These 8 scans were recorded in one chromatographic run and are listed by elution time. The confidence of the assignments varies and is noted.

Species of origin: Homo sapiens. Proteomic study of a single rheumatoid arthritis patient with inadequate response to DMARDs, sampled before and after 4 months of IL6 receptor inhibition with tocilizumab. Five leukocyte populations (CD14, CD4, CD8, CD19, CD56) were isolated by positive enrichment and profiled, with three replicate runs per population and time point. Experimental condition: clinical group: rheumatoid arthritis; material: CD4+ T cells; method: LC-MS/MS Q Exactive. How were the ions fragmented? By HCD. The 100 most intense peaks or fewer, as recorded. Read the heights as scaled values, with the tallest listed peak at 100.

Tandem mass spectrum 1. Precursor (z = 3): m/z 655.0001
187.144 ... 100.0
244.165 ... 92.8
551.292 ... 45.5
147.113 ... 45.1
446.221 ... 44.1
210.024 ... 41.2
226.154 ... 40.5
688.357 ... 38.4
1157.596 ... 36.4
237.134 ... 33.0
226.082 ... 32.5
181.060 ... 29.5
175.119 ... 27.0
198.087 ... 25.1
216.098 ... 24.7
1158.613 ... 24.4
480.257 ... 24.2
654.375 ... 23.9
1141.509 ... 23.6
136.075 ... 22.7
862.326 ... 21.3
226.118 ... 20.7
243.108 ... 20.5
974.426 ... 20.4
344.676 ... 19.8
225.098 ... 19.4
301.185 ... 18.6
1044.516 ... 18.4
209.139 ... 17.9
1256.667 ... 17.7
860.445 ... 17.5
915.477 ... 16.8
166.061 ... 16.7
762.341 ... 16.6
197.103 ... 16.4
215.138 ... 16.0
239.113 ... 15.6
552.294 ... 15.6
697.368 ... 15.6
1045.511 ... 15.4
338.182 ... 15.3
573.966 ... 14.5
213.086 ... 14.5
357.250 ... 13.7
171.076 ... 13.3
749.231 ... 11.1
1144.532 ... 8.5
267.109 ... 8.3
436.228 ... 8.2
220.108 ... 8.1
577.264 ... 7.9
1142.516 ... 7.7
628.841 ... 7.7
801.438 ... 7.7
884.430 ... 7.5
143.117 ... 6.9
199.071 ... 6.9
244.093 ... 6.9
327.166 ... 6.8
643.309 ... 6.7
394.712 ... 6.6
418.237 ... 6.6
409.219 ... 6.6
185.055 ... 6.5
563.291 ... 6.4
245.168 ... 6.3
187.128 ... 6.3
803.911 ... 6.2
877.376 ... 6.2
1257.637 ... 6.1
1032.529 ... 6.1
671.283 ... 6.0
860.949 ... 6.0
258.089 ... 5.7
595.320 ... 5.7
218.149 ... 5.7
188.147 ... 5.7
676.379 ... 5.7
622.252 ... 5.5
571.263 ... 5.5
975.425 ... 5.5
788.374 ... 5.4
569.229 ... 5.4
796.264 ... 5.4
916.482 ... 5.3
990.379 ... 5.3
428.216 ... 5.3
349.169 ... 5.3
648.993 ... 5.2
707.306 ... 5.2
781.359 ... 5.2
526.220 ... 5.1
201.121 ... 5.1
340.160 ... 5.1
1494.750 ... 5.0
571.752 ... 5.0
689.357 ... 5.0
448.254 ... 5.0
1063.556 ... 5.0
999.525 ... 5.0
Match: QNPQTHVIENLHAAAYR as its M+1 isotope (favoured, 80%); alternatively Q(+0.98)NPQTHVIENLHAAAYR (outside chance, 5%)
A deamidated peptide is hard to tell from a heavier isotope of the unmodified one.
Annotated peaks for the leading candidate: 175.119 is y1, 338.182 is y2, 409.219 is y3, 480.257 is y4, 551.292 is y5, 688.357 is y6, 344.676 is y6++, 801.438 is y7, 915.477 is y8, 1044.516 is y9, 1157.596 is y10, 1256.667 is y11, 628.841 is y11++, 697.368 is y12++, 1494.750 is y13, 860.445 is y15++, 573.966 is y15+++, 243.108 is b2, 340.160 is b3, 225.098 is b2-H2O, 226.082 is b2-NH3, 788.374 is b7-NH3, 1144.532 is b10-NH3, 1257.637 is b11-NH3, 803.911 is b15-H2O++, 648.993 is precursor-NH3+++, 327.166 is int(PQT), 436.228 is int(NLHA), 563.291 is int(PQTHV), 676.379 is int(PQTHVI), 136.075 is Imm-Y, 552.294 is y5 M+1, 689.357 is y6 M+1, 860.949 is y15++ M+1, 916.482 is y8 M+1, 1045.511 is y9 M+1

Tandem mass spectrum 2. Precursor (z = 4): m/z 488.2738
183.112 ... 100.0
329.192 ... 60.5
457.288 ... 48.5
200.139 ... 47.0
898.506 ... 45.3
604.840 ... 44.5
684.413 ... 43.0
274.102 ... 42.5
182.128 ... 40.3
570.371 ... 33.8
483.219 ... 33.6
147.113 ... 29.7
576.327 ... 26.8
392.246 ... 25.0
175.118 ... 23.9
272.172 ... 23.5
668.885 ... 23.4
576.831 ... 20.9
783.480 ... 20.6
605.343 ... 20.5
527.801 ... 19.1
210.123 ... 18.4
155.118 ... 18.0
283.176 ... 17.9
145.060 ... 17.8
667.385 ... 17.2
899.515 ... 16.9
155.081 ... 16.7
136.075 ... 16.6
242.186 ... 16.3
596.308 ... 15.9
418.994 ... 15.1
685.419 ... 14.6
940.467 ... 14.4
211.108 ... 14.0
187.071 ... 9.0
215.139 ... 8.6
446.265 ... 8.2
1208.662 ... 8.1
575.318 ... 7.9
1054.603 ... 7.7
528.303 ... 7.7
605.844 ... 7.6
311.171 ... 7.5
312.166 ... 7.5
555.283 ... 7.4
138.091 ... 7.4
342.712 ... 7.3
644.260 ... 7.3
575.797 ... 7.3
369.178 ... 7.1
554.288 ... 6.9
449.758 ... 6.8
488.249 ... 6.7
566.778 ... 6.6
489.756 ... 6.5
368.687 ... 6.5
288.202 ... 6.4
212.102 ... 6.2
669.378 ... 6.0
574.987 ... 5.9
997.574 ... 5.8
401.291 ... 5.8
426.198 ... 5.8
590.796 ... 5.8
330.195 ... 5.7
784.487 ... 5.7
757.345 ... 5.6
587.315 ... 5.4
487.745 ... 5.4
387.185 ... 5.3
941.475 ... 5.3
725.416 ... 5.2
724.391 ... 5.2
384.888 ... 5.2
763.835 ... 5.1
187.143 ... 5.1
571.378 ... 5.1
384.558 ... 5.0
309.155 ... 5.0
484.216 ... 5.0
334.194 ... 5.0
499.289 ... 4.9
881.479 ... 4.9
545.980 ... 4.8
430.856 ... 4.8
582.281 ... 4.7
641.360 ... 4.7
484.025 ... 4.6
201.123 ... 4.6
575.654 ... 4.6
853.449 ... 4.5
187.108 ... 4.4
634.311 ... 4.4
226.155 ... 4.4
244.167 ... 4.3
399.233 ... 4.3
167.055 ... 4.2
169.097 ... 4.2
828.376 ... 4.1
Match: QVSGELKGPGVDVNLKGPR (secure, 99%)
Annotated peaks: 175.118 is y1, 272.172 is y2, 329.192 is y3, 457.288 is y4, 570.371 is y5, 684.413 is y6, 342.712 is y6++, 783.480 is y7, 392.246 is y7++, 898.506 is y8, 449.758 is y8++, 997.574 is y9, 499.289 is y9++, 1054.603 is y10, 527.801 is y10++, 576.327 is y11++, 384.558 is y11+++, 1208.662 is y12, 604.840 is y12++, 668.885 is y13++, 446.265 is y13+++, 545.980 is y16+++, 574.987 is y17+++, 312.166 is y3-NH3, 667.385 is y6-NH3, 334.194 is y6-NH3++, 881.479 is y8-NH3, 853.449 is y17-NH3++, 210.123 is b2-H2O, 211.108 is b2-NH3, 483.219 is b5-H2O, 596.308 is b6-H2O, 724.391 is b7-H2O, 575.797 is b12-NH3++, 200.139 is a2, 484.025 is precursor-NH3++++, 145.060 is int(SG), 155.081 is int(GP), 169.097 is int(VS-H2O), 187.071 is int(GE), 187.108 is int(VS), 212.102 is int(GPG), 242.186 is int(LK), 274.102 is int(SGE), 283.176 is int(KGP), 311.171 is int(GPGV), 369.178 is int(PGVD), 387.185 is int(SGEL), 330.195 is y3 M+1, 528.303 is y10++ M+1, 571.378 is y5 M+1, 575.318 is y17+++ M+1, 575.654 is y17+++ M+2, 576.831 is y11++ M+1, 605.343 is y12++ M+1, 605.844 is y12++ M+2, 685.419 is y6 M+1, 784.487 is y7 M+1, 899.515 is y8 M+1

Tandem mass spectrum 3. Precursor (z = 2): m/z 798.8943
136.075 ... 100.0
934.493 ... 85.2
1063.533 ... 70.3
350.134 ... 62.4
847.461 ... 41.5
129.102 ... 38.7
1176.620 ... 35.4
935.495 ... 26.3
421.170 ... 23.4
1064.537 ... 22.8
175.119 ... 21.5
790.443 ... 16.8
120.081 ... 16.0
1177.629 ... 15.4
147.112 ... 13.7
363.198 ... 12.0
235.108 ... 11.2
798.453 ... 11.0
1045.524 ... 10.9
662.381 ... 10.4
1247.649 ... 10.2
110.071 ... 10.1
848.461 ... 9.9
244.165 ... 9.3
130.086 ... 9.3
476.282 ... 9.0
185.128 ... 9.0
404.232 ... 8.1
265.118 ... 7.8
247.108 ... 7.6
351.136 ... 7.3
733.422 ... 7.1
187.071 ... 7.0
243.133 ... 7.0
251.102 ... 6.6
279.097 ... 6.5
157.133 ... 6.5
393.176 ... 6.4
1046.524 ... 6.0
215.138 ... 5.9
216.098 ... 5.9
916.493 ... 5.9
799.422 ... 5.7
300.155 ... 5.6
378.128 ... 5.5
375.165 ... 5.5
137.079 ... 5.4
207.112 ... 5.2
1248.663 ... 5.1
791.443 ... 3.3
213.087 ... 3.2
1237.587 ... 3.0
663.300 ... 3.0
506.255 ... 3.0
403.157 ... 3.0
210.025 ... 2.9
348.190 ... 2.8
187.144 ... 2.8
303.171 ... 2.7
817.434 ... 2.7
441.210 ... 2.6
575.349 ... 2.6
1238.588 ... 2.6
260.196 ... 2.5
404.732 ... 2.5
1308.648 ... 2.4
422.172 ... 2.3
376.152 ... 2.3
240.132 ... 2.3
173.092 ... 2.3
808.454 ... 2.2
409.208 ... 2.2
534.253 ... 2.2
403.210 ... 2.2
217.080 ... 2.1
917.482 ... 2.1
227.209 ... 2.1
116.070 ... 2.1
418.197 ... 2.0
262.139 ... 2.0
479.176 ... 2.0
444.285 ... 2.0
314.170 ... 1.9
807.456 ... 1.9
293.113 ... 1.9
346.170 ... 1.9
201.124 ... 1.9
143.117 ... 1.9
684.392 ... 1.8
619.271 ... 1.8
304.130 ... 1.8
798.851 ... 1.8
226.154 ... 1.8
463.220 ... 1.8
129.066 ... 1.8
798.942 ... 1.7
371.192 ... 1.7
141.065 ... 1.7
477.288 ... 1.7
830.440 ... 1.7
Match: ADYALESGGASVISTR (secure, 99%)
Annotated peaks: 175.119 is y1, 363.198 is y3, 476.282 is y4, 575.349 is y5, 662.381 is y6, 733.422 is y7, 790.443 is y8, 847.461 is y9, 934.493 is y10, 1063.533 is y11, 1176.620 is y12, 1247.649 is y13, 187.071 is b2, 350.134 is b3, 421.170 is b4, 534.253 is b5, 663.300 is b6, 346.170 is y3-NH3, 830.440 is y9-NH3, 1045.524 is y11-H2O, 403.157 is b4-H2O, 393.176 is a4, 129.066 is int(GA), 157.133 is int(AL-CO), 185.128 is int(AL), 201.124 is int(IS), 207.112 is int(YA-CO), 215.138 is int(LE-CO), 216.098 is int(GAS), 217.080 is int(ES), 235.108 is int(YA), 243.133 is int(LE), 251.102 is int(DY-CO), 279.097 is int(DY), 314.170 is int(ALE), 348.190 is int(YAL), 463.220 is int(DYAL), 136.075 is Imm-Y, 137.079 is Imm-Y M+1, 351.136 is b3 M+1, 422.172 is b4 M+1, 477.288 is y4 M+1, 791.443 is y8 M+1, 848.461 is y9 M+1, 935.495 is y10 M+1, 1046.524 is y11-H2O M+1, 1064.537 is y11 M+1, 1177.629 is y12 M+1

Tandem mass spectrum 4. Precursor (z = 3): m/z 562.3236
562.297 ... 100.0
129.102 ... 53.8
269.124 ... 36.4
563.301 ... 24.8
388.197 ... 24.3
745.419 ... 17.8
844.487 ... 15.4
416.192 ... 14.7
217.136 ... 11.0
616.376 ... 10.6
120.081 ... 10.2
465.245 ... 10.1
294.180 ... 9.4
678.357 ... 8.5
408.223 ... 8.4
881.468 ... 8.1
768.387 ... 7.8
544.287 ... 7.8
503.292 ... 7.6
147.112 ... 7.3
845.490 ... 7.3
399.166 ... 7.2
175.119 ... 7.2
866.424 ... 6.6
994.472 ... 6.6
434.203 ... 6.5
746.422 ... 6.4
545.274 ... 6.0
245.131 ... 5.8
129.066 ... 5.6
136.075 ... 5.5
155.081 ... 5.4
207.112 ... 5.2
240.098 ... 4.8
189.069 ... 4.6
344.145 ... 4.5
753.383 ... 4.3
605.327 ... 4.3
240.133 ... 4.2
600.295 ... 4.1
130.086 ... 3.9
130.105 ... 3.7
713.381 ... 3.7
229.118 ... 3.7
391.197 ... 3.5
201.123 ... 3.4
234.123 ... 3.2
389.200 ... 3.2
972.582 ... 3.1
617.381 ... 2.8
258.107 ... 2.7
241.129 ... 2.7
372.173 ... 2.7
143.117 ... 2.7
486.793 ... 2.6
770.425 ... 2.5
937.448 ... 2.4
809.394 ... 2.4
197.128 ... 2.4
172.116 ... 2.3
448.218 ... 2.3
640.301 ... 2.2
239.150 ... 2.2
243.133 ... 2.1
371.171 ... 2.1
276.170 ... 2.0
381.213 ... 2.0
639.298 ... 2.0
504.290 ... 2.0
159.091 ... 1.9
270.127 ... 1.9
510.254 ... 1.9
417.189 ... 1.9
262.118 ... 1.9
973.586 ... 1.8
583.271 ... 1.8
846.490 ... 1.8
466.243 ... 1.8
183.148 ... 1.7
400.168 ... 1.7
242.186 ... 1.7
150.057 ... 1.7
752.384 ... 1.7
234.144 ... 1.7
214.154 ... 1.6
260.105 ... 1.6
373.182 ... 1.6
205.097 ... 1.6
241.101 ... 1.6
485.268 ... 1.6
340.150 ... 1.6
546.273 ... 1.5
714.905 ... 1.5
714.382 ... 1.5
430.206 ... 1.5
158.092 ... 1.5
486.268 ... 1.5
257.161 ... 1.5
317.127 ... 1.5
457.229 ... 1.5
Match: KQLDDLKVELSQLR (secure, 99%)
Annotated peaks: 175.119 is y1, 503.292 is y4, 616.376 is y5, 745.419 is y6, 844.487 is y7, 972.582 is y8, 486.793 is y8++, 714.905 is y12++, 257.161 is b2, 485.268 is b4, 600.295 is b5, 713.381 is b6, 158.092 is y1-NH3, 770.425 is y13-NH3++, 239.150 is b2-H2O, 240.133 is b2-NH3, 120.081 is b2-H2O++, 583.271 is b5-NH3, 344.145 is int(LDD), 457.229 is int(LDDL), 617.381 is y5 M+1, 714.382 is b6 M+1, 746.422 is y6 M+1, 845.490 is y7 M+1, 846.490 is y7 M+2, 973.586 is y8 M+1

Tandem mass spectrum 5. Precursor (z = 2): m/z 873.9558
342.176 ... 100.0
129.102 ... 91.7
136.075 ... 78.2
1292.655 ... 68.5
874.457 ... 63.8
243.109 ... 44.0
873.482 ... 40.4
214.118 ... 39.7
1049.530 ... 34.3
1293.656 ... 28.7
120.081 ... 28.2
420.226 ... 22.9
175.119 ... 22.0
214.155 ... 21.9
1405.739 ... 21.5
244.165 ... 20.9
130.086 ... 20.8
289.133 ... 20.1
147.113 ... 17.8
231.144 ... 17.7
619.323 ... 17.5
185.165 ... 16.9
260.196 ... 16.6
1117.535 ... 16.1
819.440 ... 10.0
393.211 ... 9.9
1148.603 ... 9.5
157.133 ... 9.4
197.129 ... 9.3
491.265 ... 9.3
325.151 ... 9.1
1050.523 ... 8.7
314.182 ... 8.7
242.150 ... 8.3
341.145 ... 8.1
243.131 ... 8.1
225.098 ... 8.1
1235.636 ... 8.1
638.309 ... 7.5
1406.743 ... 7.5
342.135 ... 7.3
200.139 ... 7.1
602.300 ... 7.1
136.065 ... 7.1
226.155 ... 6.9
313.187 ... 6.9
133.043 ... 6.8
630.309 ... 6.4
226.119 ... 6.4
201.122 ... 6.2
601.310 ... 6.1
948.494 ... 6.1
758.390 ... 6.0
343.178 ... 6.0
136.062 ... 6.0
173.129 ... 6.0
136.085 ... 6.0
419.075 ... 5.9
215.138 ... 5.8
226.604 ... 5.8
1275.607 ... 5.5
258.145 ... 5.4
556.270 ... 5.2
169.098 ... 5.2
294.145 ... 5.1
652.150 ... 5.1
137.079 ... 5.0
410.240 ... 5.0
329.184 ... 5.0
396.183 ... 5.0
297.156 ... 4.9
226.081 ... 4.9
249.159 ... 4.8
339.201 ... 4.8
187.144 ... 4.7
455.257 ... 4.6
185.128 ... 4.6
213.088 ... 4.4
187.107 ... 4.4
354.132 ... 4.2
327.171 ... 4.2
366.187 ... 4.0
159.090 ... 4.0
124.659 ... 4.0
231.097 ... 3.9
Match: VNQIGSVTESLQAC(+57.02)KL (uncertain, 50%); alternatively VNQIGSVTESIQAC(+57.02)KL (uncertain, 50%)
Mass alone cannot separate the I and L versions.
Annotated peaks for the leading candidate: 260.196 is y2, 420.226 is y3, 491.265 is y4, 619.323 is y5, 819.440 is y7, 948.494 is y8, 1049.530 is y9, 1148.603 is y10, 1235.636 is y11, 1292.655 is y12, 1405.739 is y13, 214.118 is b2, 342.176 is b3, 455.257 is b4, 602.300 is y5-NH3, 1275.607 is y12-NH3, 638.309 is y12-NH3++, 758.390 is y14-H2O++, 325.151 is b3-NH3, 314.182 is a3, 258.145 is int(IGS), 313.187 is int(LQA), 329.184 is int(SLQ), 133.043 is Imm-C(cam), 343.178 is b3 M+1, 1293.656 is y12 M+1, 1406.743 is y13 M+1

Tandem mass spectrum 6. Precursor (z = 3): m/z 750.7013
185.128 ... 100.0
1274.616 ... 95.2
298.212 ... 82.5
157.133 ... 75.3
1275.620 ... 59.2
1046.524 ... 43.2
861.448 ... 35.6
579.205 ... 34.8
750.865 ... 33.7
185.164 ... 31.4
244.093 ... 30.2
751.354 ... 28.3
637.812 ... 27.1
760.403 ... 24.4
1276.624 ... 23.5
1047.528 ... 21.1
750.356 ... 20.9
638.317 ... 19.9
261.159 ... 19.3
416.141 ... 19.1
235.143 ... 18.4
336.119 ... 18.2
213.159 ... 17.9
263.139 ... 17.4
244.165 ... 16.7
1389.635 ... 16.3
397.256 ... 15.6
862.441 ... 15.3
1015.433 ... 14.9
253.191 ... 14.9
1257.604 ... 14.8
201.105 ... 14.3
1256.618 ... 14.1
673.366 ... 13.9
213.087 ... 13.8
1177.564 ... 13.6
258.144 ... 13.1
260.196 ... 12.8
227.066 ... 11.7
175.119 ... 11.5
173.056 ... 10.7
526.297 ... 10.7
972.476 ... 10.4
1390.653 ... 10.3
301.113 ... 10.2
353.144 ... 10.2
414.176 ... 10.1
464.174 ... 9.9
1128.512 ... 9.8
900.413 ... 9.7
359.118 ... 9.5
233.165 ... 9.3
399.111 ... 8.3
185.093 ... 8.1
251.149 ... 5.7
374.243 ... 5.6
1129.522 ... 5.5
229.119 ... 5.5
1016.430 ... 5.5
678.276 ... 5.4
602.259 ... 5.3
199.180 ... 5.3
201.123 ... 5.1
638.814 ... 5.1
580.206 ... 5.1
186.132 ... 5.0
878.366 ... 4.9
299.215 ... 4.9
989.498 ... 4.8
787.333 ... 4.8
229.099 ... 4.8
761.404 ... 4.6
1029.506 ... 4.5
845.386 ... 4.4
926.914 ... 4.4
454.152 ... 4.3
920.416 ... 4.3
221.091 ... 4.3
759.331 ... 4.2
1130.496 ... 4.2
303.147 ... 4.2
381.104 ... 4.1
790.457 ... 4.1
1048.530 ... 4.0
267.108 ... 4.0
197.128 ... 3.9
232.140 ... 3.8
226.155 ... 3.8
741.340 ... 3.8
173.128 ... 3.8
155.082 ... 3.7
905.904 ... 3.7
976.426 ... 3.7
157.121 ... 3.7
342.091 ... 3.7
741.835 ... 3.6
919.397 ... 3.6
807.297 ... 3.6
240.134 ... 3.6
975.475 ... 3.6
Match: ALIVYGDQDPMGQTSFEHLK as its M+1 isotope (probable, 90%)
Annotated peaks: 260.196 is y2, 397.256 is y3, 526.297 is y4, 673.366 is y5, 760.403 is y6, 861.448 is y7, 989.498 is y8, 1046.524 is y9, 1177.564 is y10, 1274.616 is y11, 637.812 is y11++, 1389.635 is y12, 845.386 is y15++, 926.914 is y16++, 185.128 is b2, 298.212 is b3, 975.475 is b9, 972.476 is y8-NH3, 1029.506 is y9-NH3, 1256.618 is y11-H2O, 157.133 is a2, 173.056 is int(GD), 185.093 is int(DP-CO), 185.164 is int(IV-CO), 201.105 is int(PM-CO), 213.087 is int(DP), 213.159 is int(IV), 221.091 is int(YG), 229.099 is int(PM), 235.143 is int(VY-CO), 244.093 is int(DQ), 251.149 is int(HL), 263.139 is int(VY), 267.108 is int(EH), 301.113 is int(GDQ), 336.119 is int(YGD), 359.118 is int(DQD), 414.176 is int(FEH), 416.141 is int(GDQD), 464.174 is int(YGDQ), 602.259 is int(PMGQTS), 186.132 is b2 M+1, 299.215 is b3 M+1, 638.317 is y11++ M+1, 638.814 is y11++ M+2, 761.404 is y6 M+1, 1047.528 is y9 M+1, 1048.530 is y9 M+2, 1275.620 is y11 M+1, 1276.624 is y11 M+2

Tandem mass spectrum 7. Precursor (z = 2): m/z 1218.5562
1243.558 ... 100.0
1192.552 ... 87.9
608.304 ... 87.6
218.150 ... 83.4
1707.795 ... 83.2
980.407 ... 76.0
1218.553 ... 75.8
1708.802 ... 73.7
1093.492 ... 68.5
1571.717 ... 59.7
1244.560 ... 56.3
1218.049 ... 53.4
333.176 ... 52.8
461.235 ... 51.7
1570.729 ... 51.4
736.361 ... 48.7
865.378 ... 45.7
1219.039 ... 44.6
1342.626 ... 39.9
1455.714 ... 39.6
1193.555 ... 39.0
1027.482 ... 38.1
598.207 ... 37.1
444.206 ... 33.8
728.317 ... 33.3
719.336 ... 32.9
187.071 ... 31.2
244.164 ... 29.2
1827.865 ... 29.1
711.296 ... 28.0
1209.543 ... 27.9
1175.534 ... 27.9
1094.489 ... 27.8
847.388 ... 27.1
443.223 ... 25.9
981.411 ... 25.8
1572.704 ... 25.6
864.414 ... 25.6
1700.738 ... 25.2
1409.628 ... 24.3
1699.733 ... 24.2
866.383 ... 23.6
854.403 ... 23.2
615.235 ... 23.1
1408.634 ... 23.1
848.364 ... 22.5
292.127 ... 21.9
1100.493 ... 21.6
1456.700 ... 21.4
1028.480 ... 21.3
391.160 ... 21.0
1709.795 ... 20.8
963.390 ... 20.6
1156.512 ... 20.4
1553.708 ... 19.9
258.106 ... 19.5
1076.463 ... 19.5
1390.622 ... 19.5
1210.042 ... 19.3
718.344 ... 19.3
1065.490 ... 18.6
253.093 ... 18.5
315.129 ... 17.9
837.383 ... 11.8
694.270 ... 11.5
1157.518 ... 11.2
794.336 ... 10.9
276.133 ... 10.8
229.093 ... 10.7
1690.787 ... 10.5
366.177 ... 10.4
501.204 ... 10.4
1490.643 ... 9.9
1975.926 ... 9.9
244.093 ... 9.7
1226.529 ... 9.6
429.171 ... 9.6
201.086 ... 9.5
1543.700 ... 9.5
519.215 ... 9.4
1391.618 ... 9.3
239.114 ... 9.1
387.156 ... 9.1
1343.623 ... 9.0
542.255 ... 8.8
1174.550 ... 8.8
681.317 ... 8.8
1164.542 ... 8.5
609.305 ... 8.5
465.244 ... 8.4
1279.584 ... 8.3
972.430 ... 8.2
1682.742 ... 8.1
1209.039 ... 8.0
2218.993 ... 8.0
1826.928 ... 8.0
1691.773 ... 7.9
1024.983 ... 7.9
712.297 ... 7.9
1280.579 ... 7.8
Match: GEAENNIHDLVSEYQQFQDAK as its M+1 isotope (probable, 90%)
Annotated peaks: 218.150 is y2, 333.176 is y3, 461.235 is y4, 608.304 is y5, 736.361 is y6, 864.414 is y7, 1027.482 is y8, 1156.512 is y9, 1243.558 is y10, 1342.626 is y11, 1455.714 is y12, 1570.729 is y13, 1707.795 is y14, 854.403 is y14++, 1024.983 is y17++, 187.071 is b2, 258.106 is b3, 387.156 is b4, 615.235 is b6, 728.317 is b7, 865.378 is b8, 980.407 is b9, 1093.492 is b10, 1192.552 is b11, 1279.584 is b12, 1408.634 is b13, 1571.717 is b14, 1699.733 is b15, 443.223 is y4-H2O, 444.206 is y4-NH3, 718.344 is y6-H2O, 719.336 is y6-NH3, 847.388 is y7-NH3, 1226.529 is y10-NH3, 1690.787 is y14-NH3, 598.207 is b6-NH3, 711.296 is b7-NH3, 848.364 is b8-NH3, 963.390 is b9-NH3, 1076.463 is b10-NH3, 1174.550 is b11-H2O, 1175.534 is b11-NH3, 1390.622 is b13-H2O, 1682.742 is b15-NH3, 1100.493 is b19-H2O++, 837.383 is a8, 1065.490 is a10, 1543.700 is a14, 1209.039 is precursor-H2O++, 1209.543 is precursor-NH3++, 1218.049 is precursor++, 201.086 is int(EA), 229.093 is int(NN), 244.093 is int(EN), 253.093 is int(HD), 276.133 is int(QF), 292.127 is int(YQ), 315.129 is int(AEN), 366.177 is int(IHD), 391.160 is int(FQD), 429.171 is int(AENN), 465.244 is int(HDLV), 609.305 is y5 M+1, 712.297 is b7-NH3 M+1, 866.383 is b8 M+1, 981.411 is b9 M+1, 1028.480 is y8 M+1, 1094.489 is b10 M+1, 1157.518 is y9 M+1, 1193.555 is b11 M+1, 1210.042 is precursor-NH3++ M+1, 1218.553 is precursor++ M+1, 1244.560 is y10 M+1, 1280.579 is b12 M+1, 1343.623 is y11 M+1, 1391.618 is b13-H2O M+1, 1409.628 is b13 M+1, 1700.738 is b15 M+1, 1708.802 is y14 M+1, 1709.795 is y14 M+2

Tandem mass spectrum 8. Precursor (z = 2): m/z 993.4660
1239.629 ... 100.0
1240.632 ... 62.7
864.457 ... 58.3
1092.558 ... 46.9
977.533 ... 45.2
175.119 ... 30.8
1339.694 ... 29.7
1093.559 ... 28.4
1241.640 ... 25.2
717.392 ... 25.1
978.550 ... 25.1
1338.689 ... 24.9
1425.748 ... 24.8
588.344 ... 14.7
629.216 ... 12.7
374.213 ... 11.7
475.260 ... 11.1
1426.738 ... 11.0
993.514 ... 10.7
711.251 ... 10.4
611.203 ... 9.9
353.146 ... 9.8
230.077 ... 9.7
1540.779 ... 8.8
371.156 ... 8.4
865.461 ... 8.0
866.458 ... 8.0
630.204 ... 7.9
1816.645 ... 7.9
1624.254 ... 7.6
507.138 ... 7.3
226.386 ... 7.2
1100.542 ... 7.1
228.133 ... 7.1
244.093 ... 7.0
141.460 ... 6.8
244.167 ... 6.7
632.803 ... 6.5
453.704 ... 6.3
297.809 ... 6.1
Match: ESGGDNSVFDIFELTGAAR as its M+1 isotope (probable, 90%)
Annotated peaks: 175.119 is y1, 374.213 is y4, 475.260 is y5, 588.344 is y6, 717.392 is y7, 864.457 is y8, 977.533 is y9, 1092.558 is y10, 1239.629 is y11, 1338.689 is y12, 1425.748 is y13, 629.216 is b7-H2O, 630.204 is b7-NH3, 230.077 is int(DN), 865.461 is y8 M+1, 866.458 is y8 M+2, 1093.559 is y10 M+1, 1240.632 is y11 M+1, 1241.640 is y11 M+2, 1339.694 is y12 M+1